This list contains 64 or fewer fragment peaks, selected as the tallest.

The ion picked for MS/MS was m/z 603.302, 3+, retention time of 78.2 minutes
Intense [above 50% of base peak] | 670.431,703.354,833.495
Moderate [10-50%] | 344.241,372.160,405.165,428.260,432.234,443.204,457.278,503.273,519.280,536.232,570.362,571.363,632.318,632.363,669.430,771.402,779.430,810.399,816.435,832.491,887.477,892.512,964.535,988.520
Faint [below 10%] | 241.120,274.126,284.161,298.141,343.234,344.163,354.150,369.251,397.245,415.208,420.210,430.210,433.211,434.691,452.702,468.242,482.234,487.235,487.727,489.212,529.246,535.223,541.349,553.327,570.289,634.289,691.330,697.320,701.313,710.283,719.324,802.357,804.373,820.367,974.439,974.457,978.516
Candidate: VC[Propionamide]MLSNTTAIAEAWAR
Match probability: 0.99
PTMs: propionamide on C2
Molecular formula: C77H126N22O24S2
Share of listed intensity explained: 37%
Cleavages seen: 10 of 15
Precursor neutral mass: 1806.884 Da
Termini: one end was not made by the enzyme
Residues whose order the peaks leave open: V1-C2, L4-N6, W14-R16
Assignments:
274.126 → b2
405.165 → b3
415.208 → y3-NH3
432.234 → y3
503.273 → y4
632.318 → y5
691.330 → a6
701.313 → b6-H2O
703.354 → y6
719.324 → b6
802.357 → b7-H2O
816.435 → y7
820.367 → b7
887.477 → y8
974.439 → b9-H2O
988.520 → y9

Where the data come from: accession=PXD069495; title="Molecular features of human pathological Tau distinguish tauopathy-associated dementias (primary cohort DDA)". Organism: Homo sapiens. Sample conditions: material: cerebral cortex; clinical group: chronic traumatic encephalopathy; extract: sarkosyl-insoluble fraction. Protein digestion was performed with trypsin. Instrument = timsTOF Pro.